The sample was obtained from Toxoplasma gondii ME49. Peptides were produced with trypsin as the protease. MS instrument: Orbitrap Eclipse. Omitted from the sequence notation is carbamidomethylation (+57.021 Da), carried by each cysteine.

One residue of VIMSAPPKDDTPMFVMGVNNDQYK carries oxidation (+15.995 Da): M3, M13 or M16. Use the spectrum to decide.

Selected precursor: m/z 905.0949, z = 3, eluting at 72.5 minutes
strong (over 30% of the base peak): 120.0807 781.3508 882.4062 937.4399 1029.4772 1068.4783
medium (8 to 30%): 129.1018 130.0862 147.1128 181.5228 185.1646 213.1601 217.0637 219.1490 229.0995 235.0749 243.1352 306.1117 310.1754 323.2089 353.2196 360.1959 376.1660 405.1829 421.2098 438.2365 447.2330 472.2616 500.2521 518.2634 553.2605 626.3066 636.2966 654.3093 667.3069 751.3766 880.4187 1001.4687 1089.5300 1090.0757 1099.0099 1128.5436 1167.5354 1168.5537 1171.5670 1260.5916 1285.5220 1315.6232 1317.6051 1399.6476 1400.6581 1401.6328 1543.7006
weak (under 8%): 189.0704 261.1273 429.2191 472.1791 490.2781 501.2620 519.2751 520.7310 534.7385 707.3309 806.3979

The residue carrying it is M3: VIM(+15.99)SAPPKDDTPMFVMGVNNDQYK. With the modification on M3 there is a fit to b3 at 360.1959, b5 at 518.2634 and b11 at 1171.5670; with it on M13 there is not. M3 accounts for b3 at 360.1959, y9 at 1068.4783 and b11 at 1171.5670, which M16 cannot do.

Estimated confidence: very high, 99%
Peak assignments: y8 at 937.4399, y9 at 1068.4783, Imm-F at 120.0807, y6 at 781.3508, PPKDDT internal at 654.3093, b3 at 360.1959, y4 at 553.2605, b5-H2O at 500.2521, a2 at 185.1646, y3 at 438.2365, b11 at 1171.5670, y21-H2O²⁺ at 1168.5537, y3-NH3 at 421.2098, y7 at 880.4187, M(+15.99)S internal at 235.0749, y10 at 1167.5354, y1-H2O at 129.1018, PPK internal at 323.2089, y2 at 310.1754, y5 at 667.3069, M(+15.99)S-H2O internal at 217.0637, b2 at 213.1601, b5 at 518.2634, y17²⁺ at 1001.4687, PM internal at 229.0995, b13 isotope at 1400.6581, b4 at 447.2330, M(+15.99)SA internal at 306.1117, b12-NH3²⁺ at 626.3066, b13 at 1399.6476, y1-NH3 at 130.0862, y1 at 147.1128, IM(+15.99) internal at 261.1273, b4-H2O at 429.2191, NNDQ internal at 472.1791, y9²⁺ at 534.7385, MG internal at 189.0704